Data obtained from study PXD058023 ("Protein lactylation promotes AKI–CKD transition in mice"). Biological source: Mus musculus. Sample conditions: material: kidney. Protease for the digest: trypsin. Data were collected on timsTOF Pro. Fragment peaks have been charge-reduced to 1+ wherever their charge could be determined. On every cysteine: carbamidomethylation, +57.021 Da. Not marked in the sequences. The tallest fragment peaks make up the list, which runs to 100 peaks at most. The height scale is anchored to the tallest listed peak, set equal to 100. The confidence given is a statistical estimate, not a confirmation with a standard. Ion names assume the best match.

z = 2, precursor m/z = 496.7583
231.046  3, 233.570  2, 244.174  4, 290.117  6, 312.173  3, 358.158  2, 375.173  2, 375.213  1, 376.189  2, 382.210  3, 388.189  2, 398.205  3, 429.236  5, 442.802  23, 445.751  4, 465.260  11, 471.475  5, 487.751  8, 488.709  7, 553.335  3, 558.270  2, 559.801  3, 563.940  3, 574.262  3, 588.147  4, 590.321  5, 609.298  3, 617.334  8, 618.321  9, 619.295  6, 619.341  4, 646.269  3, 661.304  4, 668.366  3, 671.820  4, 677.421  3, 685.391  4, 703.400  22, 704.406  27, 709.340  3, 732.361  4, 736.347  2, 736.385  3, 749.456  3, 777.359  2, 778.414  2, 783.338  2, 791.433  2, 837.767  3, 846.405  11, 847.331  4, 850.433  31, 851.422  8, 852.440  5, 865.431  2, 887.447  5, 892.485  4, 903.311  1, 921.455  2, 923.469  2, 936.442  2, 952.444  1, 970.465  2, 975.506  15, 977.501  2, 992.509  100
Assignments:
590.321: y4
703.400: y5 +L
850.433: y6 +M[+15.9949]
290.117: b3 +AAM[+15.9949]
617.334: b5 +LK[+86.0368]
732.361: b6 +D
846.405: b7 +N
685.391: y5-H2O
553.335: b5-CH4SO
668.366: b6-CH4SO
487.751: precursor-H2O++
992.509: precursor
Candidate peptides:
* AAM[+15.9949]LK[+86.0368]DNK (0.90)
Modified residues: oxidation on M3 and hydroxyisobutyrylation on K5 | Formula: C41H73N11O15S | Matched intensity: 46% | Bond coverage: 6 of 7 | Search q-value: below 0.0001 | From protein: Short-chain specific acyl-CoA dehydrogenase, mitochondrial (Acads, Q07417) | Organism: Mus musculus | Observed mass: 991.502 Da | Order not fixed by the main ion series: none